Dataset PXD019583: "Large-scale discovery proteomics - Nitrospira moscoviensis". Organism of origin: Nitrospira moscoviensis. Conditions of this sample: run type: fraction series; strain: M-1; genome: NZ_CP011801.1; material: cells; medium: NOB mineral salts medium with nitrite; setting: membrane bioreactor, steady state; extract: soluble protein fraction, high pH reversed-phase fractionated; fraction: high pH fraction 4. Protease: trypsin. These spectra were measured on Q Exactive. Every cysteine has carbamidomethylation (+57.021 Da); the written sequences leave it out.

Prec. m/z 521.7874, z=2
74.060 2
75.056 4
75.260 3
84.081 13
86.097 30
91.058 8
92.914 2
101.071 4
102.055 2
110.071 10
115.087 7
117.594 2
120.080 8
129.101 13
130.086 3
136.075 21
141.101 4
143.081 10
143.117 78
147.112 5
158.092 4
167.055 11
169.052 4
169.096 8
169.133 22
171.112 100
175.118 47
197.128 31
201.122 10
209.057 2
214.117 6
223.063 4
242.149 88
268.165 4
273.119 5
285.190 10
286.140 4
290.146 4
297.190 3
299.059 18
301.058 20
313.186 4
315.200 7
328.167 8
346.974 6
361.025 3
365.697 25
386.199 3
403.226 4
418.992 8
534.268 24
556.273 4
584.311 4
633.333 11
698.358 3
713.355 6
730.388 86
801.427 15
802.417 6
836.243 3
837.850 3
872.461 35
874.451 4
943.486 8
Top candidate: VAAAPVMLDR
Conf.: 99%
Mass error: -3.7 ppm
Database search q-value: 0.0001
Protein: Arginine biosynthesis bifunctional protein ArgJ (argJ, A0A0K2GBD1)
Location: 51-60
Observed mass: 1041.560 Da
Order taken from the database: none
Peaks accounted for:
- b2+, 171.112
- b3+, 242.149
- y6+, 730.388
- a2+, 143.117
- y1+, 175.118
- y8+, 872.461
- int PV, 197.128
- immonium L/I, 86.097
- y6++, 365.697
- y4+, 534.268
- int PV-CO, 169.133
- y7+, 801.427
- y5+, 633.333
- int AA, 143.081
- a4+, 285.190
- int PVM, 328.167
- int AP, 169.096
- y9+, 943.486
- int AA-CO, 115.087
- int AAA, 214.117
- y6-NH3+, 713.355
- y2-NH3+, 273.119
- y3+, 403.226
- int APV, 268.165
- int PVMLD, 556.273
- b4+, 313.186
- int AP-CO, 141.101
- y1-NH3+, 158.092
- y2+, 290.146
- y3-NH3+, 386.199